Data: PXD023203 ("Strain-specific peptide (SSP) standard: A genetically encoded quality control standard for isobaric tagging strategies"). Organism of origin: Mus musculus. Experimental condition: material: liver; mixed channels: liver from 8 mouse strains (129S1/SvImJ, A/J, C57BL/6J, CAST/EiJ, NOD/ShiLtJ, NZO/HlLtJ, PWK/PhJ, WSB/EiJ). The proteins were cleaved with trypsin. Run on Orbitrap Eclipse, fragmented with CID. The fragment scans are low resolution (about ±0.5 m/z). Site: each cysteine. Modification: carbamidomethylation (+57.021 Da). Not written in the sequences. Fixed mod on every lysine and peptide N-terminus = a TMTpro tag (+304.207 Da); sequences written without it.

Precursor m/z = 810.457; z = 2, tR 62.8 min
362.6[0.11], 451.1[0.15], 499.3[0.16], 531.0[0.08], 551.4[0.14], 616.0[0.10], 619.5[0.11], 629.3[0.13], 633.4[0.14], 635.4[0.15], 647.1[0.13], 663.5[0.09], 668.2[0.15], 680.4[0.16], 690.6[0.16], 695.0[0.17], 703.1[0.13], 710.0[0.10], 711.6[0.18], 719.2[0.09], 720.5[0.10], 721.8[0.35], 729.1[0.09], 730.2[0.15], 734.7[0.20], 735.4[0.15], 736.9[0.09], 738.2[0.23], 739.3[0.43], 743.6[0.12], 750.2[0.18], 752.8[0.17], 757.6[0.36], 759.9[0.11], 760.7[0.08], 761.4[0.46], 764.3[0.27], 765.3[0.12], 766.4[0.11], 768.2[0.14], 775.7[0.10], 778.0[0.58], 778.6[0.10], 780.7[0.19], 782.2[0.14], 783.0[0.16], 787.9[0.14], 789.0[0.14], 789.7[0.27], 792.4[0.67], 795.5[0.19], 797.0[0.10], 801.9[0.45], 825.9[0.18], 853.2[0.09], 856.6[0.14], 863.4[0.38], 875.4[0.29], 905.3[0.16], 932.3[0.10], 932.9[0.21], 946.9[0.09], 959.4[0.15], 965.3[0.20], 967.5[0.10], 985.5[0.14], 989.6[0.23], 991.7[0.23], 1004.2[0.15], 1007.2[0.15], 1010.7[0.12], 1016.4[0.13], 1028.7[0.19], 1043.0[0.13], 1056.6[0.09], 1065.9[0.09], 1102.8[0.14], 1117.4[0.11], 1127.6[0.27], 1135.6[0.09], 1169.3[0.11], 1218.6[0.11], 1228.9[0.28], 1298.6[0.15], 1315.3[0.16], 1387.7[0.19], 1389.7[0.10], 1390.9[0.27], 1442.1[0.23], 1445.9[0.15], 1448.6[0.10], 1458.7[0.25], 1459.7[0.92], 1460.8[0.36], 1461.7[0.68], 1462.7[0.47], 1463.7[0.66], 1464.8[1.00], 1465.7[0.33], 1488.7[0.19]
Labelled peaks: 629.3 y5, 757.6 y6 +Q, 856.6 y7 +V, 985.5 y8 +E, 1056.6 y9 +A, 1127.6 y10 +A, 635.4 b4, 764.3 b5 +E, 863.4 b6 +V, 991.7 b7 +Q, 1218.6 b9 +QV, 1445.9 b11 +LN, 801.9 parent-H2O^2, 765.3 b5 isotope
Best match: STAAEVQQVLNR - fairly high, 90%
Mods: only the fixed ones
Calculated monoisotopic mass: 1618.8963 Da
Explained intensity: 14%
Backbone bonds with an ion: 8 of 11
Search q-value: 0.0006
Precursor neutral mass: 1618.899 Da
Order not fixed by the main ion series: S1-T2, Q8-V9, L10-N11